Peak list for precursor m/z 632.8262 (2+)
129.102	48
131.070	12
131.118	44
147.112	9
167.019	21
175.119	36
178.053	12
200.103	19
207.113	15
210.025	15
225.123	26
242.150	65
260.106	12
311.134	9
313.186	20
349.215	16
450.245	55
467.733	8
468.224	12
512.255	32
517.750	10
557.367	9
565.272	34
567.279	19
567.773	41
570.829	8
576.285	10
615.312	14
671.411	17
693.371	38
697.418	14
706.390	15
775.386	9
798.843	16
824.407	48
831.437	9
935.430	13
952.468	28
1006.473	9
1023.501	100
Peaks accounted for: 175.119 = y1+, 450.245 = y3+, 565.272 = y4+, 693.371 = y5+, 824.407 = y6+, 952.468 = y7+, 1023.501 = y8+, 512.255 = y8++, 576.285 = y9++, 242.150 = b2+, 313.186 = b3+, 467.733 = y7-H2O++, 468.224 = y7-NH3++, 1006.473 = y8-NH3+, 567.279 = y9-H2O++, 567.773 = y9-NH3++, 225.123 = b2-NH3+, 200.103 = internal-QA, 260.106 = internal-QM
Leading candidate: LQAQMKDFQR
ID confidence: 0.99
Modified residues: none | Calculated mass: 1263.6394 Da | Explained intensity: 65% | Bond coverage: 8 of 9 | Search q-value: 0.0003 | Source protein: Myosin-11 (Myh11, O08638) | Taxon: Mus musculus

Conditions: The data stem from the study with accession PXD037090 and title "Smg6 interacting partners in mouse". Origin (species): Mus musculus. The sample: material: testis lysate; treatment: immunoprecipitation with anti-SMG7. enzyme=trypsin. Instrument and fragmentation method: LTQ Orbitrap Elite, HCD.